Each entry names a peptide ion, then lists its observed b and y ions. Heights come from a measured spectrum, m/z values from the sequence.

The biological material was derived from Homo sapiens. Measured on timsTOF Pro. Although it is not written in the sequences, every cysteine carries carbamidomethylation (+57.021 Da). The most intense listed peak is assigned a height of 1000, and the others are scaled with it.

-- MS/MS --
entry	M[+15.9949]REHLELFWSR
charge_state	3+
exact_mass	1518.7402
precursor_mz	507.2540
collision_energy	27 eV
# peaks
262.151|308 [y_2]
285.626|477 [b_4^2]
298.153|472 [y_4^2]
304.144|383 [b_2]
342.168|280 [b_5^2]
406.690|421 [b_6^2]
433.186|234 [b_3]
448.230|640 [y_3]
463.232|173 [b_7^2]
570.245|589 [b_4]
595.299|561 [y_4]
673.322|280 [b_10^2]
683.329|210 [b_5]
708.383|1000 [y_5]
812.372|294 [b_6]
837.425|346 [y_6]
925.456|51 [b_7]
950.509|145 [y_7]
1072.524|145 [b_8]

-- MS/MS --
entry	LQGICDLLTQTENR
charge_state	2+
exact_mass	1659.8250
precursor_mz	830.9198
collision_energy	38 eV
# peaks
242.150|709 [b_2]
289.162|202 [y_2]
299.171|1000 [b_3]
412.255|831 [b_4]
418.204|347 [y_3]
519.252|427 [y_4]
572.286|210 [b_5]
647.311|371 [y_5]
687.313|516 [b_6]
748.358|605 [y_6]
800.397|355 [b_7]
861.442|508 [y_7]
913.481|355 [b_8]
974.527|532 [y_8]
1014.529|210 [b_9]
1089.553|202 [y_9]
1249.584|379 [y_10]
1362.668|194 [y_11]
1419.690|452 [y_12]
1486.721|81 [b_13]

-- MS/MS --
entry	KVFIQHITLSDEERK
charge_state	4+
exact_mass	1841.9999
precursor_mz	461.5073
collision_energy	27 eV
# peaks
281.153|1000 [y_4^2]
303.214|518 [y_2]
338.667|447 [y_5^2]
377.224|848 [b_6^2]
432.257|964 [y_3]
438.725|89 [y_7^2]
561.299|554 [y_4]
614.320|509 [y_10^2]
616.382|179 [b_5]
676.326|831 [y_5]
753.441|527 [b_6]
763.358|607 [y_6]
808.426|732 [y_13^2]
876.442|420 [y_7]
977.490|473 [y_8]
1090.574|89 [y_9]

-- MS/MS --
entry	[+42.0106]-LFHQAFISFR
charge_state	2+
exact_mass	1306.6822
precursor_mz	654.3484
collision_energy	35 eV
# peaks
303.170|417 [b_2]
409.219|506 [y_3]
440.229|244 [b_3]
522.303|565 [y_4]
568.288|428 [b_4]
639.325|310 [b_5]
669.372|1000 [y_5]
740.409|976 [y_6]
786.393|322 [b_6]
868.468|667 [y_7]
986.509|161 [b_8]
1005.526|845 [y_8]
1152.595|214 [y_9]

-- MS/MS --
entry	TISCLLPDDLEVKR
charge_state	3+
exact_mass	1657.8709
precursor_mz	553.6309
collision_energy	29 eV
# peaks
402.282|461 [y_3]
462.202|382 [b_4]
486.261|735 [y_8^2]
542.803|579 [y_9^2]
644.409|363 [y_5]
722.877|343 [y_12^2]
759.436|765 [y_6]
874.463|245 [y_7]
971.516|1000 [y_8]
1197.684|137 [y_10]

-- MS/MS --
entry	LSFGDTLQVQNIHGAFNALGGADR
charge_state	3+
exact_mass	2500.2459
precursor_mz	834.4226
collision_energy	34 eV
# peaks
201.123|474 [b_2]
330.177|416 [y_7^2]
348.192|520 [b_3]
361.183|240 [y_3]
387.199|156 [y_8^2]
405.213|188 [b_4]
418.204|201 [y_4]
475.226|370 [y_5]
520.240|247 [b_5]
588.310|78 [y_6]
593.292|513 [y_12^2]
621.288|383 [b_6]
649.834|390 [y_13^2]
659.347|448 [y_7]
706.855|390 [y_14^2]
727.375|532 [b_13^2]
734.372|649 [b_7]
755.886|435 [b_14^2]
770.884|760 [y_15^2]
773.390|156 [y_8]
791.405|331 [b_15^2]
820.419|1000 [y_16^2]
862.430|286 [b_8]
864.939|461 [b_16^2]
884.448|604 [y_17^2]
920.458|468 [y_9]
940.990|428 [y_18^2]
957.479|338 [b_18^2]
961.499|65 [b_9]
991.496|520 [y_10]
991.514|779 [y_19^2]
1048.517|162 [y_11]
1049.027|480 [y_20^2]
1077.538|675 [y_21^2]
1106.561|195 [b_22^2]
1151.072|266 [y_22^2]
1185.576|331 [y_12]
1194.588|604 [y_23^2]
1412.703|143 [y_14]
1540.761|149 [y_15]

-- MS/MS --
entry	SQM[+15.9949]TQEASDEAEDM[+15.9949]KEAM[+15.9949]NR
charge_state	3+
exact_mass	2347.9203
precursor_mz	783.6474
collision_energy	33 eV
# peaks
289.162|198 [y_2]
363.133|368 [b_3]
464.181|472 [b_4]
764.372|291 [y_6]
779.311|1000 [y_13^2]
814.830|517 [y_14^2]
879.351|291 [b_8]
911.407|258 [y_7]
1067.422|483 [y_18^2]

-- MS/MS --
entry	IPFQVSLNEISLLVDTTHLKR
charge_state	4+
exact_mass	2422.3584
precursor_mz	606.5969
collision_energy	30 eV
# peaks
327.706|1000 [y_5^2]
378.230|886 [y_6^2]
485.277|570 [y_8^2]
541.819|281 [y_9^2]
553.357|491 [y_4]
585.340|640 [b_5]
598.362|710 [y_10^2]
641.878|754 [y_11^2]
654.405|298 [y_5]
672.372|807 [b_6]
755.452|474 [y_6]
785.456|298 [b_7]
870.479|482 [y_7]
899.499|246 [b_8]
1028.541|184 [b_9]

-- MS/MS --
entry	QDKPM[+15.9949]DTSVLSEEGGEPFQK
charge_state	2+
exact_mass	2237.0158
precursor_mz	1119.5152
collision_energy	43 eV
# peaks
372.188|674 [b_3]
422.240|696 [y_3]
519.293|630 [y_4]
616.276|457 [b_5]
731.303|663 [b_6]
762.378|348 [y_7]
891.421|109 [y_8]
1020.463|1000 [y_9]
1107.495|315 [y_10]
1131.535|413 [b_10]
1218.567|424 [b_11]
1220.579|739 [y_11]

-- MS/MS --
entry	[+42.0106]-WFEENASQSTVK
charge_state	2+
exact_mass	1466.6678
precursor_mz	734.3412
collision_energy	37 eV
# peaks
347.229|676 [y_3]
376.166|648 [b_2]
434.261|743 [y_4]
505.208|878 [b_3]
562.320|608 [y_5]
634.251|500 [b_4]
649.352|959 [y_6]
720.389|743 [y_7]
748.294|567 [b_5]
819.331|729 [b_6]
834.432|824 [y_8]
963.474|1000 [y_9]
1092.517|757 [y_10]
1239.585|162 [y_11]

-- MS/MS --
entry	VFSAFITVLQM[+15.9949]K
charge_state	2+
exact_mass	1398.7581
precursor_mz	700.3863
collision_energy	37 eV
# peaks
247.144|593 [b_2]
294.148|576 [y_2]
334.176|415 [b_3]
405.213|407 [b_4]
422.207|678 [y_3]
535.291|1000 [y_4]
552.282|356 [b_5]
634.359|398 [y_5]
735.407|966 [y_6]
848.491|500 [y_7]
865.482|339 [b_8]
995.559|331 [y_8]
1066.597|356 [y_9]
1153.629|254 [y_10]

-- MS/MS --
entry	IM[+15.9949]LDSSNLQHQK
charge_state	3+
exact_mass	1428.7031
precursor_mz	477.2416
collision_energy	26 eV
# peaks
261.127|286 [b_2]
275.171|286 [y_2]
327.190|495 [y_5^2]
374.211|151 [b_3]
384.212|296 [y_6^2]
412.230|976 [y_3]
427.728|408 [y_7^2]
471.244|403 [y_8^2]
489.238|204 [b_4]
528.757|1000 [y_9^2]
540.289|757 [y_4]
576.270|58 [b_5]
585.299|311 [y_10^2]
642.306|408 [b_11^2]
653.373|451 [y_5]
658.817|456 [y_11^2]
767.416|617 [y_6]
777.345|117 [b_7]
854.448|340 [y_7]
890.429|49 [b_8]
941.480|325 [y_8]
1056.507|257 [y_9]
1169.591|155 [y_10]